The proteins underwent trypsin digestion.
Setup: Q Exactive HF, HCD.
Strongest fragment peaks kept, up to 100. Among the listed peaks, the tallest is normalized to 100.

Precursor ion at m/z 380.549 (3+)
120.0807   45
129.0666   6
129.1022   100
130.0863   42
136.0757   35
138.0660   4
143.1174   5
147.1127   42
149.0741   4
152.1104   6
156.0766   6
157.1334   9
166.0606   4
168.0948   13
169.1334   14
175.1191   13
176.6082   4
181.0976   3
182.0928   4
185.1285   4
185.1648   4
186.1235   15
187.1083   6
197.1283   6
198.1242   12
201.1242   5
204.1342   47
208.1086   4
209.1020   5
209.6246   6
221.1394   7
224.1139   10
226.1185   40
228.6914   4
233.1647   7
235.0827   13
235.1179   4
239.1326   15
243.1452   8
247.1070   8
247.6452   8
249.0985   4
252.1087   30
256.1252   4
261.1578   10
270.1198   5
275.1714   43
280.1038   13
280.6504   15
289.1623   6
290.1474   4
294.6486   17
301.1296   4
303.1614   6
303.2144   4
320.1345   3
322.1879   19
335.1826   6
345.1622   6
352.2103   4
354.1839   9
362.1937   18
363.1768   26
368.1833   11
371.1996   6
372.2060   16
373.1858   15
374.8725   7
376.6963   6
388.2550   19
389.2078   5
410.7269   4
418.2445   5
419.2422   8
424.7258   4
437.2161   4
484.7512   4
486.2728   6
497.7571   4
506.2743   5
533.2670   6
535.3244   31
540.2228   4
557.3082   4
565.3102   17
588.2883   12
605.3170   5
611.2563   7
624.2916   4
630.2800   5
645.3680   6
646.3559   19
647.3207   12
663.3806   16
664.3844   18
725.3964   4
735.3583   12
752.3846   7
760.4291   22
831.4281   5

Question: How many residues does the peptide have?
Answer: Number of residues: 10.

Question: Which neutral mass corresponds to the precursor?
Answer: The calculation (m/z − 1.00728) × 3 returns 1138.625 Da.

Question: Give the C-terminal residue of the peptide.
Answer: Lysine, written K.

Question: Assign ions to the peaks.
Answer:
y1 +K 147.11
y2 +G 204.13
y3 +A 275.17
y4 +L 388.26
y5 +F 535.32
y6 +Q 663.38
y7 +P 760.43
y9++ +NH 506.27
b2 +KN 243.15
b4++ +HP 239.13
b5 +Q 605.32
b5++ 303.16
b6 +F 752.38
b6++ 376.70
y1-H2O 129.10
y1-NH3 130.09
y2-H2O 186.12
y2-NH3 187.11
y6-NH3 646.36
y7-NH3++ 372.21
y9-NH3++ 497.76
b2-NH3 226.12
b3-H2O 362.19
b3-NH3 363.18
b3-NH3++ 182.09
b5-NH3 588.29
b5-NH3++ 294.65
b6-NH3 735.36
b6-NH3++ 368.18
b7-NH3++ 424.73
a3 352.21
parent-NH3+++ 374.87
internal AG 129.07
internal LA-CO 157.13
internal LA 185.13
internal NH-CO 224.11
internal FL-CO 233.16
internal HP 235.12
internal NH 252.11
internal FL 261.16
internal PQF 373.19
internal PQFL 486.27
internal PQFLA 557.31
imm(F) 120.08

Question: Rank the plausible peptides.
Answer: KNHPQFLAGK
Conf.: firm
Not ruled out: none close

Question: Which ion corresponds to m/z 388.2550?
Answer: m/z 388.2550 is assigned as y4, that is, the last 4 residues (LAGK), charge 1+.

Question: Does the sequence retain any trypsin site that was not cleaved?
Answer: 1 skipped, after K1.